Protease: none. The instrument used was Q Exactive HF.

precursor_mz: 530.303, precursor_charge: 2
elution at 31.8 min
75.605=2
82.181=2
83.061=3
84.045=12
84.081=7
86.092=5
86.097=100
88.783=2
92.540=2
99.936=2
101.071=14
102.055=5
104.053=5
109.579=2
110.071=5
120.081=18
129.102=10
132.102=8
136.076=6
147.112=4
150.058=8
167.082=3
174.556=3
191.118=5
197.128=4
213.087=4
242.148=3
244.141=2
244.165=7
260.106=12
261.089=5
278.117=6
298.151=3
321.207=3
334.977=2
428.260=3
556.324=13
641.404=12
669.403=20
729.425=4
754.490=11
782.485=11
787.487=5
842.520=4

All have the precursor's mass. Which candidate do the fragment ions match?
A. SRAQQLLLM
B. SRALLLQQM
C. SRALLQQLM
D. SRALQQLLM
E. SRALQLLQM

SRALQLLQM, option E. Matched fragment ions of the b and y series: 2 for A, 5 for B, 4 for C, 4 for D and 7 for E.

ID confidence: 0.99
Assignments: immonium Q-17 = 84.045, immonium L/I = 86.097, immonium Q = 101.071, immonium M = 104.053, y1 = 150.058, internal-LQ = 242.148, b2 = 244.141, y2-18 = 260.106, y2-17 = 261.089, y2 = 278.117, b3-17 = 298.151, b4 = 428.260, b5 = 556.324, b6 = 669.403, a7 = 754.490, b7 = 782.485